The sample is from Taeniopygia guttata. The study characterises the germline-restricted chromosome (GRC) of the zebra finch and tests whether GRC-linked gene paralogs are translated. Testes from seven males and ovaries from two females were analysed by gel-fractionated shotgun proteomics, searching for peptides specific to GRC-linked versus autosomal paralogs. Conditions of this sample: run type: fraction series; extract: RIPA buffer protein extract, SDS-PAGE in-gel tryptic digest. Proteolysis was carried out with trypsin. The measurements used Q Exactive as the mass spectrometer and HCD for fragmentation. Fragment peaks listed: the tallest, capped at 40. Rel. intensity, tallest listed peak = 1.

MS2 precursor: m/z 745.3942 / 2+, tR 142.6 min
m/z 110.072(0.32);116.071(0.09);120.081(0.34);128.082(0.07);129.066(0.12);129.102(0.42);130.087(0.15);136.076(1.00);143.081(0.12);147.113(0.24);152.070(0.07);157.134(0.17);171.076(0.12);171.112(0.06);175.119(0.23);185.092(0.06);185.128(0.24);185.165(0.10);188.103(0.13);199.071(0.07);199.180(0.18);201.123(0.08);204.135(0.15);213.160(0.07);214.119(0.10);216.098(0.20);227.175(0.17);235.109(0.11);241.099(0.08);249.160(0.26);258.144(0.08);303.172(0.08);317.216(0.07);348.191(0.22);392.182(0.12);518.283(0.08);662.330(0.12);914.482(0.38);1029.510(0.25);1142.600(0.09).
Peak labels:
| m/z | ion |
|---|---|
| 147.113 | y1 |
| 518.283 | y4 |
| 914.482 | y8 |
| 1029.510 | y9 |
| 1142.600 | y10 |
| 185.128 | b2 |
| 348.191 | b3 |
| 129.102 | y1-H2O |
| 130.087 | y1-NH3 |
| 258.144 | y2-H2O |
| 157.134 | a2 |
| 235.109 | internal AY |
| 392.182 | internal YID |
| 136.076 | Imm-Y |
First choice: LAYIDPDLALEEK
Confidence: 0.99
Modifications: none; Elemental formula: C68H108N14O23; Calculated monoisotopic mass: 1488.7712 Da; Matched intensity: 50%; Cleavages seen: 6 of 12; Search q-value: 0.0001; Observed mass: 1488.774 Da